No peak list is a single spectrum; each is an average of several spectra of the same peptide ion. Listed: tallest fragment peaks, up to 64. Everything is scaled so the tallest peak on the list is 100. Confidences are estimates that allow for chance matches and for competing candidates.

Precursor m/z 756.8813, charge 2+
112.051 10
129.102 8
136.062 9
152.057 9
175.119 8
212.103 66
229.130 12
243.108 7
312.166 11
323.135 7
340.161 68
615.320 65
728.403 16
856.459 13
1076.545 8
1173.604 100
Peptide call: PNQPGYQIPSQQR, probability 99%
Mods: none | Molecular formula: C65H101N21O21 | Calculated monoisotopic mass: 1511.7481 Da | Intensity explained: 89% | Protein's organism: Escherichia coli | Order not fixed by the main ion series: P1-N2, G5-Y6, P9-Q12
Fragment ions:
- y1, 175.119
- y5, 615.320
- y6, 728.403
- y7, 856.459
- y9, 1076.545
- y10, 1173.604
- b2, 212.103
- b3, 340.161
- b3-NH3, 323.135
- a3, 312.166
- internal-NQ, 243.108

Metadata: Sample: Escherichia coli. Dissociation method: HCD.